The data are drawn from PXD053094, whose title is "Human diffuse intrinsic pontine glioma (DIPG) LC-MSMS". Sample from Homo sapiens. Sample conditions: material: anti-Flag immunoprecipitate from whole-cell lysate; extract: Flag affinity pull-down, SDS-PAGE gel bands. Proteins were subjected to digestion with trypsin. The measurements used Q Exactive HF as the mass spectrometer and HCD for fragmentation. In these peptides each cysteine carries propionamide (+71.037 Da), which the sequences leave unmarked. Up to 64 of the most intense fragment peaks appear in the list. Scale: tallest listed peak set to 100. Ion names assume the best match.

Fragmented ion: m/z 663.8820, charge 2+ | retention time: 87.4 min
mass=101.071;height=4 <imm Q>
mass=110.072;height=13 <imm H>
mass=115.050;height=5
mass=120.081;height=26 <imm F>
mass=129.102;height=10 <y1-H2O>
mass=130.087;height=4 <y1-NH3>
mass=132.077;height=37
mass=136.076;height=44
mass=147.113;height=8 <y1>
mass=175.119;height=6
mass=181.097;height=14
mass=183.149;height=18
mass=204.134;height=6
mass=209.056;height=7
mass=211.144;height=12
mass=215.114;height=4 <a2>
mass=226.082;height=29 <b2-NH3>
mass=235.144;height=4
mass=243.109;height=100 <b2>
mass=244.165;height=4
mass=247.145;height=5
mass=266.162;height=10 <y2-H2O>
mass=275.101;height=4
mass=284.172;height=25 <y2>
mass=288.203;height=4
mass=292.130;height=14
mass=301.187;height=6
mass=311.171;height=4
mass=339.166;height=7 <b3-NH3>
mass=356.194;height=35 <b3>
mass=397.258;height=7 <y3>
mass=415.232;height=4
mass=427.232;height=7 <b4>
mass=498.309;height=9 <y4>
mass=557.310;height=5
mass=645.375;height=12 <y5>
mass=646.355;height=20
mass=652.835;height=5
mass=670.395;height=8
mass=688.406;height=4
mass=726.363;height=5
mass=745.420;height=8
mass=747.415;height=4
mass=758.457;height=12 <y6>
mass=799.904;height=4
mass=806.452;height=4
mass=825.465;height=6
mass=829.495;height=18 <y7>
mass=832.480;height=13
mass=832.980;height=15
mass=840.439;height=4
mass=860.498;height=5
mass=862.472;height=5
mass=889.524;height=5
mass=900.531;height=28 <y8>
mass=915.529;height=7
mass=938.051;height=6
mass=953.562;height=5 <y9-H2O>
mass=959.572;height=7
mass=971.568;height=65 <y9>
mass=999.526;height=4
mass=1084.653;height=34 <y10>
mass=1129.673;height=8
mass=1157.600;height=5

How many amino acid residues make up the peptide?
Length: 12 residues.

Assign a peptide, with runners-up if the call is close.
NQIAAALFTIHK [0.99]

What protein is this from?
Nck-associated protein 1 (NCKAP1, Q9Y2A7), residues 1037 to 1048.